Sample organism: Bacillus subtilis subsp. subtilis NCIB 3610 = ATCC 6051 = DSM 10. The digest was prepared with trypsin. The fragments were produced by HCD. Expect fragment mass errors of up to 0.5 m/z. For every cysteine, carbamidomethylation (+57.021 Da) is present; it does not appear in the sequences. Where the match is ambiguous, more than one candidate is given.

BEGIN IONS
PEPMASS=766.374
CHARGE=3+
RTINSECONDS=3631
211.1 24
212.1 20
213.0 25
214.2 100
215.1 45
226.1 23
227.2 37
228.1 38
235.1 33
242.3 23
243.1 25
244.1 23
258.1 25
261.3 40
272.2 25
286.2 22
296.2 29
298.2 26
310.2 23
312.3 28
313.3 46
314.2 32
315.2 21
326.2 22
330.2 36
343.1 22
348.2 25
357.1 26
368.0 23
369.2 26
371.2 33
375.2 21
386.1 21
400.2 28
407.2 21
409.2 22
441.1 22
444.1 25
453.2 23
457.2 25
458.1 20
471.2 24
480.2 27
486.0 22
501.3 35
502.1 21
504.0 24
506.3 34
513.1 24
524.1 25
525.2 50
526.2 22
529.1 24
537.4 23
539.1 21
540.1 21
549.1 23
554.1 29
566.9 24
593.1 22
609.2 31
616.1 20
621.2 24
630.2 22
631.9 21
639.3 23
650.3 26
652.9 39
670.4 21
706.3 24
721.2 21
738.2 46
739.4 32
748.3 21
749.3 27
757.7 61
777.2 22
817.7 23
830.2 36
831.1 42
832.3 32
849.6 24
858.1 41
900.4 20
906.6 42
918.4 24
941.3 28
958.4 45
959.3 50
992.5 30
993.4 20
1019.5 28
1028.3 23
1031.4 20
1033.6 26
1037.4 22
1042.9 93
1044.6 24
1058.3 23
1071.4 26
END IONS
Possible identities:
  [Gln->pyro-Glu]-QTVCENTAAVIVQYPNFFGR - 0.90
Modifications: cyclisation to pyroglutamate on the N-terminus; Calculated mass: 2296.0947 Da; Matched intensity: 13%; From protein: Probable glycine dehydrogenase (decarboxylating) subunit 1 (gcvPA, P54376); Protein positions: 200-219; Taxon: Bacillus subtilis
Peak annotations:
213.0 b2
214.2 y2-H2O
312.3 b3
670.4 y11^2
900.4 y7
958.4 b9
1028.3 y8
1033.6 b18^2
1042.9 y18^2